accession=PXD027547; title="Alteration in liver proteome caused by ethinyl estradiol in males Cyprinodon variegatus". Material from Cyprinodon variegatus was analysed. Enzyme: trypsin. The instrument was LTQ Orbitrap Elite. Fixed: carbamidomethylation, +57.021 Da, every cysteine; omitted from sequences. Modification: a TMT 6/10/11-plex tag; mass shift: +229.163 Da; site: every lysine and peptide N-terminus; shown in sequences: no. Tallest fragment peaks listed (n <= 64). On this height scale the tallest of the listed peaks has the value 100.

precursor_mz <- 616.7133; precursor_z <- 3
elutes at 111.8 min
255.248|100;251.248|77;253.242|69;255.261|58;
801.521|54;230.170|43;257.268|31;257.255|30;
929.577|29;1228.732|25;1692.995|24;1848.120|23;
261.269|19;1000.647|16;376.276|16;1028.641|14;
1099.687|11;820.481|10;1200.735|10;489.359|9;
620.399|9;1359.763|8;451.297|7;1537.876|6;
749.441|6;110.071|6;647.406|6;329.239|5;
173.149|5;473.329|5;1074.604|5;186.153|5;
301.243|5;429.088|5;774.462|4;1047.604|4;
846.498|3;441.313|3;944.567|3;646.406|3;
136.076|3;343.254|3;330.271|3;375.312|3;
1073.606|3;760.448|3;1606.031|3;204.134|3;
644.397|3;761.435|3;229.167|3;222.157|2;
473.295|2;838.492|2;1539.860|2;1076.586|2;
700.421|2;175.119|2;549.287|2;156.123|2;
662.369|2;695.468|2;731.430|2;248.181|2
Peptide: VKDQVAEMLK (0.99)
Elemental formula: C74[13C]12H149N16[15N]3O22S; Theoretical neutral mass: 1847.1159 Da; Mass error: +1.2 ppm; Backbone bonds with an ion: 8 of 9; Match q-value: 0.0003; Protein match: Fibrinogen alpha chain-like (A0A3Q2DFV0); Location: 126-135; Organism: Cyprinodon variegatus; Neutral mass: 1847.118 Da
Marked peaks: 801.521 b3, 230.170 whole tag, 929.577 b4, 1228.732 b7, 1848.120 precursor, 1000.647 a5, 376.276 y1, 1028.641 b5, 1099.687 b6, 820.481 y5, 1200.735 a7, 489.359 y2, 620.399 y3, 1359.763 b8, 749.441 y4, 329.239 b1, 301.243 a1, 1047.604 y7, 760.448 y9^2, 700.421 int(KDQV), 731.430 y4-H2O